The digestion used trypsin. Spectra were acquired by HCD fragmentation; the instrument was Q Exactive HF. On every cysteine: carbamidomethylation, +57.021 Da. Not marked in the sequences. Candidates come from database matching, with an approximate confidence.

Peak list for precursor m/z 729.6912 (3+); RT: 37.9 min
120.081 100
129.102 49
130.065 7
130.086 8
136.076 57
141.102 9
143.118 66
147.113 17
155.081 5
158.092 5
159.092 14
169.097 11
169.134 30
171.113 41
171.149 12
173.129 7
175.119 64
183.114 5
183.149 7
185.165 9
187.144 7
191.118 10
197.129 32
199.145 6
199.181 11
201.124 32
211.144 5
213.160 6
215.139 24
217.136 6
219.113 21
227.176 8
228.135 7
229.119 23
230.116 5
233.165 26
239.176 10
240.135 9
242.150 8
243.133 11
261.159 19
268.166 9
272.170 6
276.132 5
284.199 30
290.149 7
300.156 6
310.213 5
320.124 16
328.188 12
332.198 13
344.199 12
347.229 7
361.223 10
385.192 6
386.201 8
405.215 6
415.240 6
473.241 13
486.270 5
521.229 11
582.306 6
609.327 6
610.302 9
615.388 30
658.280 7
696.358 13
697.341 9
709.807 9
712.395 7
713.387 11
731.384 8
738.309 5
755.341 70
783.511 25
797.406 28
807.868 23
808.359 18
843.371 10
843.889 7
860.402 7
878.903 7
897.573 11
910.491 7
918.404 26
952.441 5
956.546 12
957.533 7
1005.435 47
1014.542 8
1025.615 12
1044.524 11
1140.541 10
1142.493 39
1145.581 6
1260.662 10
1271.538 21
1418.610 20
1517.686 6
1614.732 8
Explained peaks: y1 175.119, y3 521.229, y5 755.341, y6 918.404, y7 1005.435, y8 1142.493, y9 1271.538, y10 1418.610, y10²⁺ 709.807, y11 1517.686, y12 1614.732, y12²⁺ 807.868, y14²⁺ 878.903, y15²⁺ 952.441, b2 171.113, b3 284.199, y1-NH3 158.092, y5-NH3 738.309, a2 143.118, internal AP-CO 141.102, internal AP 169.097, internal PV-CO 169.134, internal FA-CO 191.118, internal PV 197.129, internal LL-CO 199.181, internal FA 219.113, internal LL 227.176, internal LF-CO 233.165, internal AAP 240.135, internal LF 261.159, internal APV 268.166, internal FAA 290.149, internal LFA 332.198, internal PVF 344.199, internal PVFE 473.241, internal PVFEH 610.302, immonium F 120.081, immonium Y 136.076, immonium W 159.092
Top hit: GLLFAAPVFEHSYPHCWR
Probability: 99%
Modifications: only the fixed ones; Molecular formula: C104H143N27O24S; Matched intensity: 58%; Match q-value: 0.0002; Precursor neutral mass: 2186.052 Da